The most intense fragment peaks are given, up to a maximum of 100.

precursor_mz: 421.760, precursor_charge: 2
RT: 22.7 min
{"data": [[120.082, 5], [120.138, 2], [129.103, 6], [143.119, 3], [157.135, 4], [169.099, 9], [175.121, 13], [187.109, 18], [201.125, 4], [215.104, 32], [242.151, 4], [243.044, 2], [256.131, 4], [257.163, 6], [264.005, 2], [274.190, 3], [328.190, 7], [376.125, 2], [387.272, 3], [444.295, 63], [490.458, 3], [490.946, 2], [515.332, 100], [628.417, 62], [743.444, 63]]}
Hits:
* VDIAGIVR 99%
Elemental formula: C37H67N11O11
Theoretical neutral mass: 841.5022 Da
Explained intensity: 88%
From protein: 4Fe-4S ferredoxin, iron-sulphur binding, conserved site (DEACI_4128, A0A8S0Y4V7)
Protein positions: 92-99
Taxon: Acididesulfobacillus acetoxydans
Precursor neutral mass: 841.505 Da
Order not fixed by the main ion series: none
What each peak is:
- y1, 175.121
- a2, 187.109
- b2, 215.104
- internal-IAG, 242.151
- y2-NH3, 257.163
- y2, 274.190
- b3, 328.190
- y3, 387.272
- y4, 444.295
- y5, 515.332
- y6, 628.417
- y7, 743.444

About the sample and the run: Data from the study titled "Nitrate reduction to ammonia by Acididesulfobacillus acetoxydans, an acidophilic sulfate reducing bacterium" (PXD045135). Sample: Acididesulfobacillus acetoxydans. The sample: strain: DSM 29876; material: cells; medium: anoxic basal medium with glycerol and yeast extract; time: mid-exponential phase; treatment: sulfate as electron acceptor (20 mM sulfate). The protease here was trypsin. The spectra come from Orbitrap Exploris 480, and fragmentation was by HCD.